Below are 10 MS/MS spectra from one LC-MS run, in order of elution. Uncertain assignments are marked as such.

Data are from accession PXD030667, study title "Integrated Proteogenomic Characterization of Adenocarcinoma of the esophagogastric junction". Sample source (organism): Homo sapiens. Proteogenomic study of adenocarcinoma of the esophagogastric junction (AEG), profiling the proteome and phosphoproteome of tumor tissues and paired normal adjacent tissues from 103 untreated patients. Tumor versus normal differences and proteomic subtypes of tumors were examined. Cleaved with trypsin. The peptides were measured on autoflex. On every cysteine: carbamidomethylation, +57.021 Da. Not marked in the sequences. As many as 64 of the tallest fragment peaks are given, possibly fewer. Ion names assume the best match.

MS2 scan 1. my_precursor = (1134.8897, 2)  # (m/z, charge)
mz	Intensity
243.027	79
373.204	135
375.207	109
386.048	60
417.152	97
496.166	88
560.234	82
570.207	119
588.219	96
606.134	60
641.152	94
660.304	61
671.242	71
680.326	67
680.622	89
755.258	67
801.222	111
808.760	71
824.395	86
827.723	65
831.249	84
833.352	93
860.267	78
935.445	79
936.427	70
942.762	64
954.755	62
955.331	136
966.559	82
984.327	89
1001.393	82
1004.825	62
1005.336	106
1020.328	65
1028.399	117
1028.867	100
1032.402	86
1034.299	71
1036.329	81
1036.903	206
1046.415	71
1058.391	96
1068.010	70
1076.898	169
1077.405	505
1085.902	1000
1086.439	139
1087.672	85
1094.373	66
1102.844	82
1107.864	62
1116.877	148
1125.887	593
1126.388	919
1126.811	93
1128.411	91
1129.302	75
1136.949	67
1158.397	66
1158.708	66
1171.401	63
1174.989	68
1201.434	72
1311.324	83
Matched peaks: {"y3": 373.20, "a5": 560.23, "b5-H2O": 570.21, "b5": 588.22, "y8": 955.33, "y18-NH3++": 1004.83, "y18-NH3++ iso1": 1005.34, "p-H3PO4++": 1085.90, "b10-H2O": 1094.37, "p-H2O++": 1125.89, "p-NH3++": 1126.39}
Candidate: ENQSEGKGS[Phospho]DSDS[Phospho]EGDNPEK [0.40]; alternatively ENQSEGKGSDS[Phospho]DS[Phospho]EGDNPEK [0.05]

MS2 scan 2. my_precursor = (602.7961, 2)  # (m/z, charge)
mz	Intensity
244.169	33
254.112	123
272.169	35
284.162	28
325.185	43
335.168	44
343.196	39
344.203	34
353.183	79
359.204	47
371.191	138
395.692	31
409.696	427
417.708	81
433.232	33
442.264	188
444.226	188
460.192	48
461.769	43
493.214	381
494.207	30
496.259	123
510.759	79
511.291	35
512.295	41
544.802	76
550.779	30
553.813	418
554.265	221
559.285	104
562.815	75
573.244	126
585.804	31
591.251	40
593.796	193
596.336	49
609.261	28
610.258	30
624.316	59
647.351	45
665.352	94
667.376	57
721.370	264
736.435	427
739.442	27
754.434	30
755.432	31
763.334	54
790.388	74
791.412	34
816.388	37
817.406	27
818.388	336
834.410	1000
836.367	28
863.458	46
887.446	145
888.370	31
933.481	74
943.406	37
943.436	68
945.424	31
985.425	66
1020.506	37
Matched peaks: {"b3-H2O": 254.11, "a4": 343.20, "b4-H2O": 353.18, "b4": 371.19, "y7++": 417.71, "y4": 442.26, "y9-H3PO4++": 461.77, "y9++": 510.76, "y5-H3PO4": 511.29, "p-H3PO4++": 553.81, "y10++": 559.29, "y5-H2O": 591.25, "p-H2O++": 593.80, "b6": 596.34, "y5": 609.26, "b7-H3PO4": 665.35, "y7-H3PO4": 736.44, "b7": 763.33, "y7-H2O": 816.39, "y7": 834.41, "b9-H3PO4": 863.46, "y8": 933.48, "b9-H2O": 943.44, "y9": 1020.51}
Candidate: SPSVPKS[Phospho]PTPK [0.99]

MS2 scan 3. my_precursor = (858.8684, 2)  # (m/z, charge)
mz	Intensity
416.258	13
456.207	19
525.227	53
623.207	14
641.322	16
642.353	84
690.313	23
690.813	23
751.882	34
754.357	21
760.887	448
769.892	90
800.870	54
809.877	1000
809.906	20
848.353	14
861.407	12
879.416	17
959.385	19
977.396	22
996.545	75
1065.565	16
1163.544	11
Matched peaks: {"y3": 416.26, "b4-H3PO4": 456.21, "b5-H3PO4": 623.21, "y11-H3PO4++": 641.32, "y5": 642.35, "y11++": 690.31, "y11++ iso1": 690.81, "y12++": 754.36, "p-H3PO4++": 809.88, "b7-H3PO4": 848.35, "b8-H3PO4": 977.40, "y8": 996.55, "y9-H3PO4": 1065.57, "y9": 1163.54}
Candidate: [Acetyl]-S[Phospho]KSES[Phospho]PKEPEQLR [0.99]

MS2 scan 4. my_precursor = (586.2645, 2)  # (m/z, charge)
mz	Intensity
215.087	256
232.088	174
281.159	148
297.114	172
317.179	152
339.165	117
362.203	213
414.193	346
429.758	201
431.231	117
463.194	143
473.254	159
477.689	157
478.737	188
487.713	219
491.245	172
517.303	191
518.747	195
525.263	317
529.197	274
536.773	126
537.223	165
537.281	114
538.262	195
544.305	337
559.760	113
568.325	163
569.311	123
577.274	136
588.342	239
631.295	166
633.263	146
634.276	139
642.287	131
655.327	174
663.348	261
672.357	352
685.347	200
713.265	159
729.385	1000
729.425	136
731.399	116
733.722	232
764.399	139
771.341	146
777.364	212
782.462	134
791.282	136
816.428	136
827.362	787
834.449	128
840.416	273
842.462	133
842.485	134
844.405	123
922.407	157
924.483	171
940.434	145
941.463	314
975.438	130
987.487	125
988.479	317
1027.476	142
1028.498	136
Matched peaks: {"y4": 362.20, "y8++": 414.19, "y5-H3PO4": 431.23, "y5": 529.20, "p-H3PO4++": 537.28, "y6-H3PO4": 544.31, "p-H2O++": 577.27, "y6": 642.29, "y7-H3PO4": 672.36, "y8-H3PO4": 729.39, "y8": 827.36, "b10-H3PO4": 840.42, "y9-H3PO4": 842.46, "y9": 940.43, "y10": 1027.48}
Candidate: GSSLGQIS[Phospho]GASK [0.80]; alternatively GSSLGQISGAS[Phospho]K [0.15]

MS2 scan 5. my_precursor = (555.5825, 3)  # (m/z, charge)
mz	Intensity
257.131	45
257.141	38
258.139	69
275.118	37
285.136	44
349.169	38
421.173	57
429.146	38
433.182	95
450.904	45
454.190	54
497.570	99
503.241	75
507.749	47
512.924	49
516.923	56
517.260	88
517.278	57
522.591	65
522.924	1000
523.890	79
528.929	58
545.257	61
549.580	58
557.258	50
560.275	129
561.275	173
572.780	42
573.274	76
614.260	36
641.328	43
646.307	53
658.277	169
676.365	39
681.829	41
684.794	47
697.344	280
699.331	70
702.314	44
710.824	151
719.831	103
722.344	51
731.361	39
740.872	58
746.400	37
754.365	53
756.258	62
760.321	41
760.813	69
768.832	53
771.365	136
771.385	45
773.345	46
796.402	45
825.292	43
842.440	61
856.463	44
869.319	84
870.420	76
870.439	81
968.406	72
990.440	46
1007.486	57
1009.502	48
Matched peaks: {"y2-H2O": 258.14, "y5++": 349.17, "p-H3PO4+++": 522.92, "p-H2O+++": 549.58, "y4": 560.28, "b10-H3PO4++": 572.78, "y10++": 641.33, "b11-H3PO4++": 646.31, "b6-H3PO4": 658.28, "y5": 697.34, "b12-H3PO4++": 710.82, "y12-NH3++": 740.87, "b6": 756.26, "b7-H3PO4": 771.37, "y6": 796.40, "b7": 869.32, "b8-H3PO4": 870.44, "b8": 968.41, "b9-H3PO4": 1007.49}
Candidate: S[Phospho]ESRTDLVHHFEK [0.50]; alternatively SES[Phospho]RTDLVHHFEK [0.45]; alternatively SESRT[Phospho]DLVHHFEK [0.05]

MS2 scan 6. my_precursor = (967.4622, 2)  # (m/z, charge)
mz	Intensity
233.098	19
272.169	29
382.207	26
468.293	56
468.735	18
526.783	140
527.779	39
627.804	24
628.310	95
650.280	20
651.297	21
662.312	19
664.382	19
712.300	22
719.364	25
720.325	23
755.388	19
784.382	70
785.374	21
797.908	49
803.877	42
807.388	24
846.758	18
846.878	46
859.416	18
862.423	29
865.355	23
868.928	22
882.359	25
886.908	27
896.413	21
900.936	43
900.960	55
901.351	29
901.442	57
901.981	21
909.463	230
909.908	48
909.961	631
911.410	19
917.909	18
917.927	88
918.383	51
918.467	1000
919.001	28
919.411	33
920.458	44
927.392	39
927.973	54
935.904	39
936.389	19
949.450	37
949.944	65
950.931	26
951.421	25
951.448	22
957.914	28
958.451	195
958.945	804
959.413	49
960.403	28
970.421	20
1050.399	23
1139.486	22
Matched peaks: {"y2": 272.17, "b4-H2O": 382.21, "y4": 468.29, "y10++": 526.78, "y12++": 627.80, "y13-H3PO4++": 662.31, "y6-NH3": 664.38, "b8-H3PO4": 784.38, "y16-H3PO4++": 797.91, "y16++": 846.88, "b8": 882.36, "p-H3PO4++": 918.47, "p-H2O++": 958.45, "p-NH3++": 958.95, "b10-H2O": 1050.40}
Candidate: QLSALS[Phospho]SDGEGQGRPVPR [0.75]; alternatively QLSALSS[Phospho]DGEGQGRPVPR [0.10]

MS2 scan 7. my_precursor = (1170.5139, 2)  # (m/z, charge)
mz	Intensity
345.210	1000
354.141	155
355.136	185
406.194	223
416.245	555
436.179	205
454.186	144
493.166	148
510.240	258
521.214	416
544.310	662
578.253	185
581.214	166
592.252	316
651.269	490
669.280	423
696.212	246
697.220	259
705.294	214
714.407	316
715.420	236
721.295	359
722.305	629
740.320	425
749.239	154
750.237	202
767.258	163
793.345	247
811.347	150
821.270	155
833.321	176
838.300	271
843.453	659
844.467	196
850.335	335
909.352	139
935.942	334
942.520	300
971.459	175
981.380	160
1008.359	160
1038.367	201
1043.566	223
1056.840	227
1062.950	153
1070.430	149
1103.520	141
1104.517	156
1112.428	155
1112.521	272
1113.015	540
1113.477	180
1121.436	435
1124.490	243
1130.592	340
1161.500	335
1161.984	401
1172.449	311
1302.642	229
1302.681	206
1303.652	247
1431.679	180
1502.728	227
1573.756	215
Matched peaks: {"y3": 345.21, "y4": 416.25, "y5": 544.31, "b7-H3PO4": 669.28, "b6": 696.21, "y7": 714.41, "b8-H3PO4": 740.32, "b7-H2O": 749.24, "b7-NH3": 750.24, "b7": 767.26, "b9-H3PO4": 811.35, "b8-NH3": 821.27, "b8": 838.30, "y8": 843.45, "y19++": 935.94, "y9": 942.52, "b10": 1038.37, "y10": 1043.57, "y21++": 1062.95, "b12-H3PO4": 1112.43, "y22++": 1113.48, "y11": 1130.59, "p-H2O++": 1161.50, "p-NH3++": 1161.98, "y13": 1302.64, "y13 iso1": 1303.65, "y14": 1431.68, "y15": 1502.73, "y16": 1573.76}
Candidate: NTSS[Phospho]PEAAAEGDSTVEGLQAPTK [0.70]; alternatively NTS[Phospho]SPEAAAEGDSTVEGLQAPTK [0.25]

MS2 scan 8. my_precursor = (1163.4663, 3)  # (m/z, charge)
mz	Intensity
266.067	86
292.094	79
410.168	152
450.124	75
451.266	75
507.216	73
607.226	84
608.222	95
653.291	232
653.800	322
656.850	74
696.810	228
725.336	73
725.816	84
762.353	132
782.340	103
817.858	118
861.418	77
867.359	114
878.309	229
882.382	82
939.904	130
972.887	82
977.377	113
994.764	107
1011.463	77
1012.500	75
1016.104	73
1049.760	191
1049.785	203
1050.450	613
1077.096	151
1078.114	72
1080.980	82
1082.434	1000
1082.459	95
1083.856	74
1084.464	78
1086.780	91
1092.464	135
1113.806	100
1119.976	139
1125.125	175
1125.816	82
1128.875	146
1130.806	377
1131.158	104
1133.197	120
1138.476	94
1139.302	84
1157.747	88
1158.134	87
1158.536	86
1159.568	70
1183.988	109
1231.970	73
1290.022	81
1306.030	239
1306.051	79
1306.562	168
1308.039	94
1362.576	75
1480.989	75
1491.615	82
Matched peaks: {"b4-H3PO4": 410.17, "b5-H3PO4": 507.22, "y11++": 653.29, "y12++": 696.81, "y13++": 725.34, "y6": 762.35, "y15++": 817.86, "y7": 861.42, "b8-H3PO4": 867.36, "b7": 878.31, "y16++": 882.38, "y17++": 939.90, "y30+++": 1082.43, "y31+++": 1125.13, "p-H3PO4+++": 1130.81, "y25++": 1306.05, "y25++ iso1": 1306.56, "y26++": 1362.58}
Candidate: DQPS[Phospho]PCLSSAEDSGVDEGQGSPSEMVHSSEFR [0.90]

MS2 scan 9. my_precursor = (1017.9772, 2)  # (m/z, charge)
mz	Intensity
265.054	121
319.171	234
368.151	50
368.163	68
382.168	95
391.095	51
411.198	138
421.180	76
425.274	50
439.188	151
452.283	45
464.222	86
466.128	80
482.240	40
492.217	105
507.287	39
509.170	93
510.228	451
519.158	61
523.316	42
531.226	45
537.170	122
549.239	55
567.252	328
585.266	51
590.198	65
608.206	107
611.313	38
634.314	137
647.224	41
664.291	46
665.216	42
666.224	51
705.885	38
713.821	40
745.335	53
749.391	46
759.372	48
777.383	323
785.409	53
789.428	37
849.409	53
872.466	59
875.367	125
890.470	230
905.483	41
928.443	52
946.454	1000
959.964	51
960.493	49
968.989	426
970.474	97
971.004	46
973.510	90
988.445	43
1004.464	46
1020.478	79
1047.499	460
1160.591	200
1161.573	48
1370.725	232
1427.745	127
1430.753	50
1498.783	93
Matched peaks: {"b2": 265.05, "y3": 319.17, "b5-H3PO4": 368.15, "b4-H2O": 391.10, "int(PLLT)": 425.27, "b6-H3PO4": 439.19, "b5": 466.13, "a6": 509.17, "b7-H3PO4": 510.23, "b6-H2O": 519.16, "b6": 537.17, "b8-H3PO4": 567.25, "b7-H2O": 590.20, "b7": 608.21, "y6": 634.31, "b8-H2O": 647.22, "b8": 665.22, "y7-NH3": 745.34, "b10-H3PO4": 777.38, "y16++": 785.41, "y8": 849.41, "b10": 875.37, "b11-H3PO4": 890.47, "y9-H2O": 928.44, "y9": 946.45, "p-H3PO4++": 968.99, "b11": 988.45, "y10": 1047.50, "y11": 1160.59, "y13": 1370.73, "y14": 1427.75, "y15": 1498.78}
Candidate: S[Phospho]PSGGAAGPLLTPSQSLDGSR [0.95]

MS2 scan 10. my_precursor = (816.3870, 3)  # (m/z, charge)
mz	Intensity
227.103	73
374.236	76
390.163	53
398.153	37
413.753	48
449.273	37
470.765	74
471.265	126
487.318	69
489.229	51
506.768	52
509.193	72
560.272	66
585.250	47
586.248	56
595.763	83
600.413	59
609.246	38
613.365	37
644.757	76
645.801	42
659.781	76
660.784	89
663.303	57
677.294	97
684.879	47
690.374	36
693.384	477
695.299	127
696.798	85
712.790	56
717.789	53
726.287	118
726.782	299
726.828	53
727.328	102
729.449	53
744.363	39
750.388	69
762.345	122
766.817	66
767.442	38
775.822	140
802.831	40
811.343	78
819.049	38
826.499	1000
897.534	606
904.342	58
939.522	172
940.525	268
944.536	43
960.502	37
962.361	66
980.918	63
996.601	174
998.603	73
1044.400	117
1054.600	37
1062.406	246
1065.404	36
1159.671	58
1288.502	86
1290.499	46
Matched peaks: {"int(PE)": 227.10, "y3": 374.24, "int(PEY)": 390.16, "y7++": 413.75, "y8++": 449.27, "y4": 487.32, "int(PEYV)": 489.23, "int(PEYVA)": 560.27, "b10-H3PO4++": 595.76, "y5": 600.41, "b10++": 644.76, "b11-H3PO4++": 677.29, "y12-NH3++": 684.88, "y12++": 693.38, "b11++": 726.29, "b12-H3PO4++": 726.83, "y6": 729.45, "b13-H3PO4++": 762.35, "b12-H2O++": 766.82, "b12++": 775.82, "b13-NH3++": 802.83, "b13++": 811.34, "y7": 826.50, "y8": 897.53, "b6": 904.34, "b16++": 980.92, "y9": 996.60, "b8-H2O": 1044.40, "b8": 1062.41, "y10": 1159.67, "b10": 1288.50}
Candidate: KTWT[Phospho]FCGTPEYVAPEIILNK [0.60]; alternatively KT[Phospho]WTFCGTPEYVAPEIILNK [0.35]